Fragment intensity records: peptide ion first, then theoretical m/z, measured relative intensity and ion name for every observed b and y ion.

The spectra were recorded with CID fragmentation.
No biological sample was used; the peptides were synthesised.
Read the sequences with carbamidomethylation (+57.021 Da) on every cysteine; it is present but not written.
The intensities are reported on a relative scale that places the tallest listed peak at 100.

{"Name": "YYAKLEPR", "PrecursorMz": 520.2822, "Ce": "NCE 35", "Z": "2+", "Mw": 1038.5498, "masses": [175.119, 263.637, 272.172, 321.700, 327.134, 357.219, 398.171, 401.214, 433.226, 438.751, 514.298, 526.266, 639.350, 642.393, 713.430, 768.393, 865.445, 876.494], "heights": [8, 1, 100, 2, 20, 15, 10, 11, 1, 13, 37, 2, 7, 20, 47, 86, 1, 1], "annotation": ["y1", "b4++", "y2", "y5++", "b2", "y6++", "b3", "y3", "b7++", "y7++", "y4", "b4", "b5", "y5", "y6", "b6", "b7", "y7"]}

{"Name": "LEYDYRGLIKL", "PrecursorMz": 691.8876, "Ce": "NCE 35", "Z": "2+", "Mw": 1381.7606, "masses": [243.134, 260.197, 272.197, 350.247, 373.281, 406.197, 431.779, 449.209, 486.365, 489.293, 505.751, 521.224, 543.386, 562.293, 570.824, 626.340, 635.346, 684.288, 699.488, 840.389, 862.551, 897.410, 977.578, 1010.494, 1123.578, 1140.641, 1251.673, 1269.684], "heights": [17, 19, 1, 1, 5, 3, 11, 1, 1, 6, 5, 11, 6, 3, 55, 24, 69, 1, 3, 6, 30, 2, 9, 33, 100, 17, 2, 1], "annotation": ["b2", "y2", "y5++", "y6++", "y3", "b3", "y7++", "b7++", "y4", "y8++", "b8++", "b4", "y5", "b9++", "y9++", "b10++", "y10++", "b5", "y6", "b6", "y7", "b7", "y8", "b8", "b9", "y9", "b10", "y10"]}

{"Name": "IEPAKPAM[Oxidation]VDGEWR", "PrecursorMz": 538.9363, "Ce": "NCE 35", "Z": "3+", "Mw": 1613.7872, "masses": [175.119, 181.103, 243.134, 270.163, 274.135, 318.689, 331.648, 340.187, 361.198, 381.182, 411.224, 427.726, 454.700, 477.260, 490.219, 490.241, 538.745, 547.262, 602.793, 627.805, 636.372, 638.311, 662.289, 686.838, 707.409, 751.359, 761.358, 854.444, 908.393, 979.430, 1076.483], "heights": [1, 1, 11, 1, 1, 1, 1, 1, 1, 1, 1, 1, 1, 1, 1, 1, 1, 1, 1, 1, 1, 1, 1, 100, 1, 1, 1, 1, 1, 1, 1], "annotation": ["y1", "y2++", "b2", "b5++", "y4++", "b6++", "y5++", "b3", "y2", "y6++", "b4", "b8++", "y7++", "b9++", "y8++", "y3", "y9++", "y4", "y10++", "b12++", "b6", "y11++", "y5", "y12++", "b7", "y13++", "y6", "b8", "y7", "y8", "y9"]}

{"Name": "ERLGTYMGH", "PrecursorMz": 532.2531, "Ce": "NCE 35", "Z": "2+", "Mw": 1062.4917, "masses": [156.077, 213.098, 228.632, 254.105, 279.156, 286.151, 333.139, 344.139, 389.681, 399.235, 426.208, 456.257, 467.732, 507.202, 557.304, 608.250, 665.271, 720.367, 778.355, 851.408, 908.429], "heights": [41, 37, 1, 2, 1, 5, 1, 13, 4, 9, 2, 3, 41, 10, 7, 1, 9, 19, 13, 51, 100], "annotation": ["y1", "y2", "b4++", "y4++", "b5++", "b2", "y6++", "y3", "y7++", "b3", "b7++", "b4", "y8++", "y4", "b5", "y5", "y6", "b6", "y7", "b7", "b8"]}

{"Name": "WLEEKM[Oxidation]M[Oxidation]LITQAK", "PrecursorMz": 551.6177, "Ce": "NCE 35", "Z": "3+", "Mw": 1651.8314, "masses": [218.150, 224.132, 280.674, 300.171, 337.216, 346.208, 410.733, 417.197, 429.213, 447.256, 484.251, 490.714, 547.256, 548.299, 558.256, 560.340, 603.799, 612.820, 654.322, 673.424, 677.341, 686.351, 718.352, 733.883, 753.870, 820.460, 833.386, 967.495, 980.422, 1093.506, 1095.590, 1206.590], "heights": [1, 1, 2, 10, 1, 1, 2, 1, 2, 18, 2, 3, 1, 1, 1, 17, 6, 10, 1, 3, 100, 1, 1, 22, 2, 1, 1, 1, 1, 1, 1, 1], "annotation": ["y2", "y4++", "y5++", "b2", "y6++", "y3", "y7++", "b6++", "b3", "y4", "y8++", "b7++", "b8++", "y9++", "b4", "y5", "b9++", "y10++", "b10++", "y6", "y11++", "b5", "b11++", "y12++", "b12++", "y7", "b6", "y8", "b7", "b8", "y9", "b9"]}

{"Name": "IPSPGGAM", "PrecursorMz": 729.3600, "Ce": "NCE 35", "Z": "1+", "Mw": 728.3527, "masses": [211.144, 221.095, 278.117, 298.176, 335.138, 395.229, 432.191, 452.250, 509.272, 519.223, 580.309, 616.276], "heights": [1, 1, 2, 2, 5, 1, 100, 2, 6, 33, 23, 33], "annotation": ["b2", "y2", "y3", "b3", "y4", "b4", "y5", "b5", "b6", "y6", "b7", "y7"]}

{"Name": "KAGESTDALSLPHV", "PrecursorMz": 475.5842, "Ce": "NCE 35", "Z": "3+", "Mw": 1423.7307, "masses": [200.139, 233.145, 237.121, 255.145, 257.161, 276.661, 287.645, 333.203, 345.159, 352.198, 380.677, 386.203, 426.235, 437.219, 465.282, 473.235, 520.275, 537.277, 552.314, 574.283, 613.307, 648.825, 654.333, 665.398, 689.310, 736.435, 760.347, 851.462, 873.431, 960.463], "heights": [1, 3, 1, 2, 1, 12, 1, 12, 5, 39, 15, 4, 8, 71, 22, 1, 2, 21, 100, 4, 1, 5, 27, 11, 10, 1, 28, 1, 6, 1], "annotation": ["b2", "y4++", "b5++", "y2", "b3", "y5++", "b6++", "y6++", "b7++", "y3", "b8++", "b4", "y8++", "b9++", "y4", "b5", "y10++", "b11++", "y5", "b6", "y12++", "y13++", "b13++", "y6", "b7", "y7", "b8", "y8", "b9", "b10"]}

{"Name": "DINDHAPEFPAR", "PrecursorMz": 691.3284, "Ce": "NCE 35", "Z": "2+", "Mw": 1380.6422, "masses": [229.118, 246.156, 343.161, 343.209, 358.690, 382.172, 394.208, 458.188, 462.738, 490.277, 520.228, 520.251, 568.754, 577.273, 595.247, 604.273, 619.320, 633.815, 666.284, 716.373, 763.337, 787.410, 892.380, 924.469, 1039.448, 1039.496, 1136.501, 1153.538, 1207.538], "heights": [1, 1, 9, 9, 1, 1, 1, 2, 10, 29, 4, 4, 5, 17, 21, 1, 2, 24, 57, 100, 1, 40, 16, 13, 14, 14, 1, 2, 4], "annotation": ["b2", "y2", "b3", "y3", "y6++", "b7++", "y7++", "b4", "y8++", "y4", "b9++", "y9++", "b10++", "y10++", "b5", "b11++", "y5", "y11++", "b6", "y6", "b7", "y7", "b8", "y8", "b9", "y9", "b10", "y10", "b11"]}